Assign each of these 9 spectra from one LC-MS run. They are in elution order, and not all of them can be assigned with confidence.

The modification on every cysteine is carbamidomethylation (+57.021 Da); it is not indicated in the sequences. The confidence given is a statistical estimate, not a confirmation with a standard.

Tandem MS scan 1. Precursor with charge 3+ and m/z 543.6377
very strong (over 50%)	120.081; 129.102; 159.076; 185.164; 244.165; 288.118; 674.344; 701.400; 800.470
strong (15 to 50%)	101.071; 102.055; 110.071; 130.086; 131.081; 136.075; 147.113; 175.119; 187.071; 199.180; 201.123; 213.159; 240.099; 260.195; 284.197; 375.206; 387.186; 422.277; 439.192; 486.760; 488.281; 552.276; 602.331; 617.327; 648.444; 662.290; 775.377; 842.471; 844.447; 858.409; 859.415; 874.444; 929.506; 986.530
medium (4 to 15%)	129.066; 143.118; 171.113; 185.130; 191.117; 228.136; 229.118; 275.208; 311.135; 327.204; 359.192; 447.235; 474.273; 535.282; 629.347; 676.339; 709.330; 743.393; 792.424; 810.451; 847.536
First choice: KALVTGASGGIGEEIAR - 0.90
Molecular formula: C69H121N21O24
Order taken from the database: K1-G9, E14-A16
Ions assigned:
y1 175.119
y4 488.281
y5 617.327
y6 674.344
y8 844.447
b10 842.471
immonium E 102.055
Probably mixed in: TGEVVQVMPK/2 at m/z 544.29, with y1 147.113, b2 159.076, y2 244.165, b3 288.118, y3 375.206, b4 387.186, y4 474.273, y5 602.331, y6 701.400, y7 800.470, y8 929.506, y9 986.530

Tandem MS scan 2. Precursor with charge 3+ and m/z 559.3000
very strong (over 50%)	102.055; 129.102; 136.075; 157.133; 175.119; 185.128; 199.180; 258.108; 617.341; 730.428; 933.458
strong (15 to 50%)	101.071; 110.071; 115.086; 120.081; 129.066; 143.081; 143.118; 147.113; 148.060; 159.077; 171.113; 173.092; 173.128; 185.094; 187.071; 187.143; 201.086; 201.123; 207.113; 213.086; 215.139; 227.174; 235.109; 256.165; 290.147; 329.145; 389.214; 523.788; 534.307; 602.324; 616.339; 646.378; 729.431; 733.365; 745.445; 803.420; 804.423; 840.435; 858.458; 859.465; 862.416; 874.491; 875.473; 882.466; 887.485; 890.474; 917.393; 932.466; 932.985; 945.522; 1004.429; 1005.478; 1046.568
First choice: QTEGTITAEVEELKK - 0.90
Molecular formula: C71H122N18O28
Order taken from the database: Q1-I6, E11-K14
Ions assigned:
y1 147.113
y5 646.378
y6 745.445
y7 874.491
y8 945.522
y9 1046.568
y9^2+ 523.788
y1-H2O 129.102
b2-NH3 213.086
a1 101.071
immonium E 102.055

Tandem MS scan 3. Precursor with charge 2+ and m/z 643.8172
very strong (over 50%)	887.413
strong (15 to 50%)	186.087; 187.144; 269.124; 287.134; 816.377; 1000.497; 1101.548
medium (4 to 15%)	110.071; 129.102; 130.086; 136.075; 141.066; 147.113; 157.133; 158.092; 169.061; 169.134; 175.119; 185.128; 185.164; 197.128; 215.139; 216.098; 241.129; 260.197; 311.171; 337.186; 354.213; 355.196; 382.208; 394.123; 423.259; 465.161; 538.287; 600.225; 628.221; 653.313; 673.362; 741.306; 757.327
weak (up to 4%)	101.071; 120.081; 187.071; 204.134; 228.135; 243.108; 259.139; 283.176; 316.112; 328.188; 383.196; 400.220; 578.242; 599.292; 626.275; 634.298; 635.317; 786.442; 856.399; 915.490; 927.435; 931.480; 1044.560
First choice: ANTIAYDDYIK - 0.99
Molecular formula: C58H87N13O20
Order taken from the database: A1-N2
Ions assigned:
y1 147.113
y2 260.197
y3 423.259
y4 538.287
y5 653.313
y6 816.377
y7 887.413
y8 1000.497
y9 1101.548
b2 186.087
b3 287.134
b4 400.220
y1-H2O 129.102
y1-NH3 130.086
y10-H2O^2+ 599.292
b2-NH3 169.061
b3-H2O 269.124
b4-H2O 382.208
b4-NH3 383.196
a2 158.092
a3 259.139
IA-CO internal 157.133
IA internal 185.128
TI-CO internal 187.144
TI-H2O internal 197.128
TI internal 215.139
NT internal 216.098
YDD internal 394.123
AYDD internal 465.161
immonium Y 136.075

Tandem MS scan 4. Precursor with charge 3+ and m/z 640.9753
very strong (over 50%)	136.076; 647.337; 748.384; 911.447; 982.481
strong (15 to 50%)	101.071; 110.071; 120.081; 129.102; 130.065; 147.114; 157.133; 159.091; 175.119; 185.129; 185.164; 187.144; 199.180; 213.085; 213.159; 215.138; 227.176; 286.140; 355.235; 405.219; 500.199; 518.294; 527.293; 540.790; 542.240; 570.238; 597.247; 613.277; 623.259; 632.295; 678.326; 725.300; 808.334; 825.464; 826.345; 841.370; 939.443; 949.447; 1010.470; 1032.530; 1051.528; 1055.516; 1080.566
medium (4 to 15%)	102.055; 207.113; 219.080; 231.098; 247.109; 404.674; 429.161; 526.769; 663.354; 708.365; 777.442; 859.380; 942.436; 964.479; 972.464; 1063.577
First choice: ACHLDQTLAYTELTER - 0.99
Molecular formula: C81H129N23O29S
Protein match: Phosphonate monoester hydrolase (pehA, Q1MA99)
Organism: Rhizobium johnstonii
Order taken from the database: A1-D5, L13-E15
Ions assigned:
y1 175.119
y4 518.294
y5 647.337
y6 748.384
y7 911.447
y8 982.481
b5 597.247
b6 725.300
b7 826.345
b8 939.443
b9 1010.470
y8-H2O 964.479
b7-H2O 808.334
b7-H2O^2+ 404.674
LA-CO internal 157.133
LA internal 185.129
TL-CO internal 187.144
TE-H2O internal 213.085
TL internal 215.138
TE internal 231.098
immonium Q 101.071
immonium E 102.055
immonium H 110.071
immonium Y 136.076

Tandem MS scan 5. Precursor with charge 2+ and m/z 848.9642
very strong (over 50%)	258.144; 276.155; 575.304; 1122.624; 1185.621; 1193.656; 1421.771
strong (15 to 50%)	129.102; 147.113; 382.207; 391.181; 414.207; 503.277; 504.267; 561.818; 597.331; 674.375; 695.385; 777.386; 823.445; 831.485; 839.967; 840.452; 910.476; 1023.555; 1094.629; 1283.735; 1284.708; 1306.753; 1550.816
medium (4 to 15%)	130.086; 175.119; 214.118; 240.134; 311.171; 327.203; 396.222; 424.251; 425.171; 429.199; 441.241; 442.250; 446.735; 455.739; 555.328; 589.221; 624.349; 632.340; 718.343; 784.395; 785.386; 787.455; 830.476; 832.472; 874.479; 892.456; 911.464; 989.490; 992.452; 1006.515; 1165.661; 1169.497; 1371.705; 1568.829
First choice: RGAEPLAQSLVALDEK - 0.99
Molecular formula: C73H125N21O25
Order taken from the database: R1-E4, P5-L6
Ions assigned:
y1 147.113
y2 276.155
y3 391.181
y4 504.267
y5 575.304
y6 674.375
y7 787.455
y8 874.479
y12 1283.735
b4 414.207
b6 624.349
b7 695.385
b8 823.445
b9 910.476
b9^2+ 455.739
b10 1023.555
b11 1122.624
b11^2+ 561.818
b12 1193.656
b12^2+ 597.331
b13 1306.753
b14 1421.771
b15 1550.816
y1-H2O 129.102
y1-NH3 130.086
y2-H2O 258.144
b9-H2O 892.456
b9-H2O^2+ 446.735
b10-NH3 1006.515
b10-H2O^2+ 503.277
a11 1094.629
a12 1165.661
precursor-H2O^2+ 839.967
precursor-NH3^2+ 840.452
ALDE internal 429.199
Probably mixed in: AAALSVPVGTLSGGNQQK/2 at m/z 849.46, with b3 214.118, b4 327.203, y7 718.343, y12 1185.621

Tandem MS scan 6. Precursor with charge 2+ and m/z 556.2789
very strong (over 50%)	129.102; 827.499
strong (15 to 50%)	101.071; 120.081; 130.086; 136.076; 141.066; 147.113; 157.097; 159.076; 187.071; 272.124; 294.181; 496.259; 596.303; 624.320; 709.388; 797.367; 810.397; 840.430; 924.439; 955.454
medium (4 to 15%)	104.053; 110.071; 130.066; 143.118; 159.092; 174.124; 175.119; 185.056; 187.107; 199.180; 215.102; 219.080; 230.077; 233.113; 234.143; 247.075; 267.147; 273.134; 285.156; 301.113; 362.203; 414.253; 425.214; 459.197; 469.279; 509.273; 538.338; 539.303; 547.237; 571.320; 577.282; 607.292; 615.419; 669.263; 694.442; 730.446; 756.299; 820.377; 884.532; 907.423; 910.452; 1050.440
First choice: GVDMLSFGGTK - 0.99
Molecular formula: C48H78N12O16S
Order taken from the database: G1-V2, G8-T10
Ions assigned:
y1 147.113
y4 362.203
y5 509.273
y6 596.303
y7 709.388
y8 840.430
y9 955.454
b2 157.097
b3 272.124
y1-NH3 130.086
a2 129.102
immonium M 104.053
immonium F 120.081
Probably mixed in: ADNWQAMFK/2 at m/z 555.75, with b2 187.071, y2 294.181, b3 301.113, y4 496.259, y5 624.320, y6 810.397, y7 924.439

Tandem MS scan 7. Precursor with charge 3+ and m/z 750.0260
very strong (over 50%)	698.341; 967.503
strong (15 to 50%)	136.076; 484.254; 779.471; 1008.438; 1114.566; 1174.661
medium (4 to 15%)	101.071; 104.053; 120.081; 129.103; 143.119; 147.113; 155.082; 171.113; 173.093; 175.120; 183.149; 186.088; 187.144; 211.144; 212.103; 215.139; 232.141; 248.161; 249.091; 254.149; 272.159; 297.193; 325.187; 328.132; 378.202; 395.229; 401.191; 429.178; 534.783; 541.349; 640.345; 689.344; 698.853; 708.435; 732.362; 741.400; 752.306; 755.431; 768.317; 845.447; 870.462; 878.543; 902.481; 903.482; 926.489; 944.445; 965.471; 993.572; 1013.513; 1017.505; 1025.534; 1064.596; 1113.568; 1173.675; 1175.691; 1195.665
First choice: ANSGHPGMPM(ox)GMADVATVLFTK - 0.35 or ANSGHPGM(ox)PMGMADVATVLFTK - 0.30 or ANSGHPGMPMGM(ox)ADVATVLFTK - 0.25
Ions assigned, taking the likeliest candidate:
y1 147.113
y2 248.161
y3 395.229
y6 708.435
y7 779.471
y8 878.543
y9 993.572
y10 1064.596
b2 186.088
b8 752.306
y1-H2O 129.103
y3-NH3 378.202
immonium M 104.053
immonium F 120.081

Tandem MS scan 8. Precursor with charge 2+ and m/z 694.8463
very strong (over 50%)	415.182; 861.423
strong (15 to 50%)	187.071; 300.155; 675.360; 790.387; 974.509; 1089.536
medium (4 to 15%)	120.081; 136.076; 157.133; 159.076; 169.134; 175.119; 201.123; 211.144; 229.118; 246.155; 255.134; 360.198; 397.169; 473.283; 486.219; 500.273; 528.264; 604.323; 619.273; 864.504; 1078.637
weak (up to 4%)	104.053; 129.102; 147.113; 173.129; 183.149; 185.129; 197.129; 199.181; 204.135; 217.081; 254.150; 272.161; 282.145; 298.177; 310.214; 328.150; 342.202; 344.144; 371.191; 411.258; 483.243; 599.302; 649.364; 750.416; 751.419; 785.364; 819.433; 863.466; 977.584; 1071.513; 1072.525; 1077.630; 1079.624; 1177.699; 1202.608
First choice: DALDIADAMLNAR - 0.99
Molecular formula: C57H97N17O21S
Order taken from the database: D1-A2
Ions assigned:
y1 175.119
y2 246.155
y3 360.198
y4 473.283
y5 604.323
y6 675.360
y7 790.387
y8 861.423
y9 974.509
y10 1089.536
y11 1202.608
b2 187.071
b3 300.155
b4 415.182
b5 528.264
b6 599.302
b8 785.364
y10-H2O 1071.513
b3-H2O 282.145
b4-H2O 397.169
a2 159.076
a3 272.161
a5 500.273
AL-CO internal 157.133
AL internal 185.129
LD-CO internal 201.123
LD internal 229.118
LDI internal 342.202
IADA internal 371.191
immonium M 104.053
y10-H2O isotope 1072.525

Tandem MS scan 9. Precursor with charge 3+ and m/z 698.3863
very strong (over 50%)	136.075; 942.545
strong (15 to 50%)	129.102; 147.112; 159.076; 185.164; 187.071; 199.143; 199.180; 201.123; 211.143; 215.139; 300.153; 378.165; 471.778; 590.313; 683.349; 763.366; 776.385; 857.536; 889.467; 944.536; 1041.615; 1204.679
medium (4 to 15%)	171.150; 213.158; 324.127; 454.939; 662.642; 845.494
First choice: DAIVYDVIYVPLETELIK - 0.90
Molecular formula: C99H157N19O30
Order taken from the database: D1-A2, V4-V7, L12-I17
Ions assigned:
y1 147.112
y7 845.494
y8 942.545
y8^2+ 471.778
y9 1041.615
y10 1204.679
b2 187.071
b3 300.153
b7 776.385
b8 889.467
y1-H2O 129.102
a2 159.076
IV-CO internal 185.164
PL internal 211.143
IV internal 213.158
VYD internal 378.165
immonium Y 136.075

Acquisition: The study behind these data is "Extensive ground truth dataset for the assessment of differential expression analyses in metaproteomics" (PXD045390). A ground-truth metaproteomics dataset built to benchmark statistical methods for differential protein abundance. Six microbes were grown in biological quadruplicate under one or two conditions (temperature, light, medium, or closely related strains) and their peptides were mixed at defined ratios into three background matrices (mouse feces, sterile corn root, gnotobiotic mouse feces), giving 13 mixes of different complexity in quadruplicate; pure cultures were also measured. Protein digestion was performed with trypsin. Instrument and fragmentation method: Orbitrap Exploris 480, HCD.